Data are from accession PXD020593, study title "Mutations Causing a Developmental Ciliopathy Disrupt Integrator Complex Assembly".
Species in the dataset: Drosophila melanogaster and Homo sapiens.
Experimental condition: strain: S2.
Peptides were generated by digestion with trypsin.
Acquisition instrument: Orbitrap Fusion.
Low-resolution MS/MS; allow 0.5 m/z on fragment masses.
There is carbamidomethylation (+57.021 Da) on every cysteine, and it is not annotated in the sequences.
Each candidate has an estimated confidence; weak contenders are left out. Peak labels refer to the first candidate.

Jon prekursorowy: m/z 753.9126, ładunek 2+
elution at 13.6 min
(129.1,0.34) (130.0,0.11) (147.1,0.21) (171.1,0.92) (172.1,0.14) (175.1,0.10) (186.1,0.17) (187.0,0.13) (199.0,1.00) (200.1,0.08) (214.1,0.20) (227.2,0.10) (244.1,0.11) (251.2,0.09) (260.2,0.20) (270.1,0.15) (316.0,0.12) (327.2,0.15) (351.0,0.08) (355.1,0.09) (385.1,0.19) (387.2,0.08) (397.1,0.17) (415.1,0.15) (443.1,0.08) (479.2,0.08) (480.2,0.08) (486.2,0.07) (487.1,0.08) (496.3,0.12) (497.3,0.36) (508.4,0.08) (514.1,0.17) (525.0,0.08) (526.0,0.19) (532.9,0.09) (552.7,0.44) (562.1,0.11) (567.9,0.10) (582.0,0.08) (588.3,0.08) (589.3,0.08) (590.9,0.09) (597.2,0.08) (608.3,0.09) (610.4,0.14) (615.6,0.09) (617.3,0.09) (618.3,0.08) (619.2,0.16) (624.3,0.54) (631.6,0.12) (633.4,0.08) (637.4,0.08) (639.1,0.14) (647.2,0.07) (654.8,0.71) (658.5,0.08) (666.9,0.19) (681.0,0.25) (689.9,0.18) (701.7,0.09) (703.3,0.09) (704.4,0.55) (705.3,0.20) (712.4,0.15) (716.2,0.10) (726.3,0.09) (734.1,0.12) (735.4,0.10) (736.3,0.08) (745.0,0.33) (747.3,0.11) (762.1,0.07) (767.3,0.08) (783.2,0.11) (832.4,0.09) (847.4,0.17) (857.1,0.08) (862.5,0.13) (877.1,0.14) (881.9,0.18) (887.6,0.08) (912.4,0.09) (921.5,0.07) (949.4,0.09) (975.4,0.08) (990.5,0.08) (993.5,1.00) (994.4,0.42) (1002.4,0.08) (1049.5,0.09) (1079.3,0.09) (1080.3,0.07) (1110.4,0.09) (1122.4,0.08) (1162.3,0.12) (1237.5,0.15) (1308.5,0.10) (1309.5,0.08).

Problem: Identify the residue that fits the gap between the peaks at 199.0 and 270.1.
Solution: A difference of 71.1 is observed; it matches alanine (A), residue mass 71.0.

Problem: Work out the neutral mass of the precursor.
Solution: Take the m/z, subtract 1.00728, multiply what remains by 2, and you get 1505.811 Da.

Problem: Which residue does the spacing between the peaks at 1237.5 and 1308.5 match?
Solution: The distance between the peaks is 71.0, which fits the residue mass of alanine (A), 71.0.

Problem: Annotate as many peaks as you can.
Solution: 129.1 = y1-H2O; 147.1 = y1; 171.1 = a2; 199.0 = b2; 260.2 = y2; 270.1 = b3; 385.1 = b4; 397.1 = y3; 486.2 = a5; 497.3 = y8²⁺; 514.1 = b5; 552.7 = y9-H2O²⁺; 619.2 = y10²⁺; 624.3 = b11²⁺; 654.8 = y11²⁺; 704.4 = y12²⁺; 745.0 = p-H2O²⁺; 767.3 = y6; 975.4 = y8-H2O; 993.5 = y8; 994.4 = y8 M+1; 1110.4 = b10; 1122.4 = y9; 1237.5 = y10; 1308.5 = y11; 1309.5 = y11 M+1

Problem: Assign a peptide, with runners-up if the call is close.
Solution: {"VVADEPEKIEHLK": 0.99}